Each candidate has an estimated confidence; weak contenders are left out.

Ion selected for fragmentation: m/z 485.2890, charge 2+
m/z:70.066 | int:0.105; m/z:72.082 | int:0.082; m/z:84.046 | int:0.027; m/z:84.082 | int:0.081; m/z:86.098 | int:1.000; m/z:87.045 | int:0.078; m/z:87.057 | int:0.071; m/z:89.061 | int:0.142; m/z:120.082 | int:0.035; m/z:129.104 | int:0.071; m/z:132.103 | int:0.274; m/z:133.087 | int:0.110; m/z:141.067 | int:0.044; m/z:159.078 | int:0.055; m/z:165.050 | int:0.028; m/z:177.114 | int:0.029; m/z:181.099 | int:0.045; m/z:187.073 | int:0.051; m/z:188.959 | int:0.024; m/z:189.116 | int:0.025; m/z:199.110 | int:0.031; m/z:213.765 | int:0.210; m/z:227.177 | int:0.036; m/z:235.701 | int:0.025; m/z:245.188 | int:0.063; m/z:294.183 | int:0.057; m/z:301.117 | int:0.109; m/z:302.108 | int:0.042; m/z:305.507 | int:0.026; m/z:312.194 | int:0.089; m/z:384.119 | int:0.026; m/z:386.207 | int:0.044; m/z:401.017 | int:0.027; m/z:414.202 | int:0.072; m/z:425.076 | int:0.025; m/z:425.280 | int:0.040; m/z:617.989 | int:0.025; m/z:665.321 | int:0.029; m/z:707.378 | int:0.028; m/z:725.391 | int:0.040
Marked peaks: 132.103: y1, 245.188: y2, 187.073: b2, 301.117: b3, 414.202: b4, 725.391: b7, 227.177: y2-H2O, 707.378: b7-H2O, 159.078: a2, 386.207: a4, 181.099: int. PT-H2O, 199.110: int. PT, 294.183: int. LPT-H2O, 312.194: int. LPT, 425.280: int. LPTI, 70.066: P immonium, 84.046: E-H2O immonium, 86.098: L/I immonium, 87.057: N immonium
Putative IDs:
* GENLPTIIL - 0.80
* ADVQTPLII - 0.20
Different peptides fit this precursor.

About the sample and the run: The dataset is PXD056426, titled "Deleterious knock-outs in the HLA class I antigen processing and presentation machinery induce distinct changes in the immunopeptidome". Taxonomy: Homo sapiens. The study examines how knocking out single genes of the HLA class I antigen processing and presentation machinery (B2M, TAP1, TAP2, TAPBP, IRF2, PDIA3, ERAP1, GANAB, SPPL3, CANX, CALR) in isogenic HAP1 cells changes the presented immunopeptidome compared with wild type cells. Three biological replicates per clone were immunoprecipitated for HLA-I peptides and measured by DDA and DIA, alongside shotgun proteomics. Proteolytic digestion was not part of the sample preparation. Instrument: Q Exactive HF, HCD.